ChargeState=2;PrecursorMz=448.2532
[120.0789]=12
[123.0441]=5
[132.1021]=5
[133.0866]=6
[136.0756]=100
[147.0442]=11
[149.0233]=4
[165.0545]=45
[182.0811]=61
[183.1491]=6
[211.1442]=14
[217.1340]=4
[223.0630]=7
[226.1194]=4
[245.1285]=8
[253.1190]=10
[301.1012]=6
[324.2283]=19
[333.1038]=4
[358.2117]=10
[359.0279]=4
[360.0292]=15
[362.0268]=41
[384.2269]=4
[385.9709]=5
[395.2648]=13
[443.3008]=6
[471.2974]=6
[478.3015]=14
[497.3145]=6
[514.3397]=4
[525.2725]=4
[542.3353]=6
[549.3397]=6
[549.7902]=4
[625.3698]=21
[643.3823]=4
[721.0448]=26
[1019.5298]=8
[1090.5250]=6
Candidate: FPLLATAY
Chance of being right: 0.99
Chemical formula: C45H66N8O11; Monoisotopic mass: 894.4851 Da; Intensity explained: 56%; Bond coverage: 6 of 7; Protein match: Peroxisomal acyl-coenzyme A oxidase 1 (ACOX1, Q15067); Protein positions: 332-339; Taxon: Homo sapiens; Neutral mass: 894.492 Da
What each peak is: immonium F = 120.0789, immonium Y = 136.0756, y1 = 182.0811, internal PL-CO = 183.1491, internal PL = 211.1442, a2 = 217.1340, b2 = 245.1285, y2 = 253.1190, internal PLL = 324.2283, b3 = 358.2117, internal PLLA = 395.2648, a4 = 443.3008, b4 = 471.2974, a5 = 514.3397, b5 = 542.3353, b6-H2O = 625.3698, b6 = 643.3823

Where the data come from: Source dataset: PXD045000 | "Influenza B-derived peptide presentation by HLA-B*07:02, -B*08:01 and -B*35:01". The sample was sourced from Homo sapiens. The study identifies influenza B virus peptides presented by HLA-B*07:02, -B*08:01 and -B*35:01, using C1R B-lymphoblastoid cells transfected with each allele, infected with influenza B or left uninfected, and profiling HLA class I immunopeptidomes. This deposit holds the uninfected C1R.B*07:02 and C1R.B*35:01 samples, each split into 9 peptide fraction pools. Recorded for this sample: strain: C1R.B*35:01; material: B-lymphoblastoid cells; genotype: transfected with HLA-B*35:01; treatment: uninfected; extract: HLA class I peptides immunopurified with W6/32 antibody; fraction: pool 9. The peptides were not produced by a protease digestion step. Measurements were performed with Q Exactive as the instrument.